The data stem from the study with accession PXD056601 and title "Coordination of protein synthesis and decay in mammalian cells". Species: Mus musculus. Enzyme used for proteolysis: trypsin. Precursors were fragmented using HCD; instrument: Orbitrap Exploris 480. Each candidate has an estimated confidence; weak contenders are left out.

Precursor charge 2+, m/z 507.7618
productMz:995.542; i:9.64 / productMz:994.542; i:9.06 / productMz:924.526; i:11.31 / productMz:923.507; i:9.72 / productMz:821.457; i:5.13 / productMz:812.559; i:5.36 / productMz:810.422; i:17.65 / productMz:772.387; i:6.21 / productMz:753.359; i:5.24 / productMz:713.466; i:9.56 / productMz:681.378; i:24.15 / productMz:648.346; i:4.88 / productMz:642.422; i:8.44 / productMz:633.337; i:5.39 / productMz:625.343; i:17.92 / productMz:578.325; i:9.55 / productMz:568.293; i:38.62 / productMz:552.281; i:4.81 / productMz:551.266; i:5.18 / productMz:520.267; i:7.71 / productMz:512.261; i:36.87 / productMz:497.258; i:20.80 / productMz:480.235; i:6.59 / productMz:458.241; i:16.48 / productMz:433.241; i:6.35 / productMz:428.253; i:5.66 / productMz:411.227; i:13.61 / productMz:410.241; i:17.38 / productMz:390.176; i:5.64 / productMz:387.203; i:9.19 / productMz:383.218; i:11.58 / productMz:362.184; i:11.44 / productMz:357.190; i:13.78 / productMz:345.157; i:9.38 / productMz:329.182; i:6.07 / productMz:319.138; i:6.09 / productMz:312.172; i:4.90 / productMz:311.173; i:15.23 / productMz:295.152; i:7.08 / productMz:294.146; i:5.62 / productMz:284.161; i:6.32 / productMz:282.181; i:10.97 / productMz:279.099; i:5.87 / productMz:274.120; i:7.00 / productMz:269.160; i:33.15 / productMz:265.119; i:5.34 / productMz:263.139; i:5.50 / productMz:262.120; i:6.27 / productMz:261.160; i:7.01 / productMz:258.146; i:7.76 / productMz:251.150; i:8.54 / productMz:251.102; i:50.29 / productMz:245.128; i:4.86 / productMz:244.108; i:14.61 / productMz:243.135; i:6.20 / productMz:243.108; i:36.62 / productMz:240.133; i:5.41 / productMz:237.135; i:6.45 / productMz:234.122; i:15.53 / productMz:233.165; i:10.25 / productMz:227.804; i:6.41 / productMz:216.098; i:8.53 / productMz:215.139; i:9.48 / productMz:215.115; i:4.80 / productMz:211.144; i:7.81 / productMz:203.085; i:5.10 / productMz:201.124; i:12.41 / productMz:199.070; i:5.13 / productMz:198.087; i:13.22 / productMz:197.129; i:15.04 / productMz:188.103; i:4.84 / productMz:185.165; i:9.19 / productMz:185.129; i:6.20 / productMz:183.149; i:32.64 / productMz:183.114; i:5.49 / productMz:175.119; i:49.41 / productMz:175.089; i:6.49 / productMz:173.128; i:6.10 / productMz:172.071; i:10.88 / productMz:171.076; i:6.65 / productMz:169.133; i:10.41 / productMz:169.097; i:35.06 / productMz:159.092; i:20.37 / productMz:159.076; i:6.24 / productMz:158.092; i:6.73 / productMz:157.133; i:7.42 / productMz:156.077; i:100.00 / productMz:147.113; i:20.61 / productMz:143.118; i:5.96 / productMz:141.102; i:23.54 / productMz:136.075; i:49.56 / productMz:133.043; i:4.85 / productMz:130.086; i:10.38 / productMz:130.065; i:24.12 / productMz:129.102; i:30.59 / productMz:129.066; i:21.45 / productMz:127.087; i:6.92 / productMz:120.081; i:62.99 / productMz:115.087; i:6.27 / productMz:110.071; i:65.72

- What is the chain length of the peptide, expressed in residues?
  9 amino acid residues.

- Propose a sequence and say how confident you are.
  1. AGNFIGWLH [0.99]

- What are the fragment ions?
  156.077 -> y1, 269.160 -> y2, 512.261 -> y4, 625.343 -> y5, 129.066 -> b2, 243.108 -> b3, 390.176 -> b4, 251.150 -> y2-H2O, 215.115 -> a3, 362.184 -> a4, 319.138 -> internal GNF, 357.190 -> internal IGW, 110.071 -> imm(H), 120.081 -> imm(F), 159.092 -> imm(W)

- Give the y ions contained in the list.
  y1, y2, y4 and y5.